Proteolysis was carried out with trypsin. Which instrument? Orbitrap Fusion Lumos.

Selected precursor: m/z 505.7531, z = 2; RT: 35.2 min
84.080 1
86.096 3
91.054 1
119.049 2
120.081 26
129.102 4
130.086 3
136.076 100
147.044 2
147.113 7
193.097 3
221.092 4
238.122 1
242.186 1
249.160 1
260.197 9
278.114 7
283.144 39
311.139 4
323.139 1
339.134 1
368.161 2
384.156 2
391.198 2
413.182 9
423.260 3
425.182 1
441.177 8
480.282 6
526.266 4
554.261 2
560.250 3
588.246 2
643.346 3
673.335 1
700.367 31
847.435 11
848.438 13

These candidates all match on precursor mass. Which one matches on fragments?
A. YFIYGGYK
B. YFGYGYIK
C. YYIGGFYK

B, which is YFGYGYIK. Number of matched b and y ions: 4 for A, 10 for B and 3 for C.

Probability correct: 0.99
Peaks accounted for: 136.076 = Imm-Y; 283.144 = a2; 700.367 = y6; 120.081 = Imm-F; 847.435 = y7; 260.197 = y2; 441.177 = int GYGY; 278.114 = int GYG; 147.113 = y1; 480.282 = y4; 129.102 = y1-H2O; 311.139 = b2; 221.092 = int GY; 86.096 = Imm-L/I; 643.346 = y5; 560.250 = a5; 193.097 = int GY-CO; 130.086 = y1-NH3; 423.260 = y3; 384.156 = int YGY; 368.161 = b3; 588.246 = b5; 425.182 = int FGYG; 84.080 = Imm-K-NH3; 242.186 = y2-H2O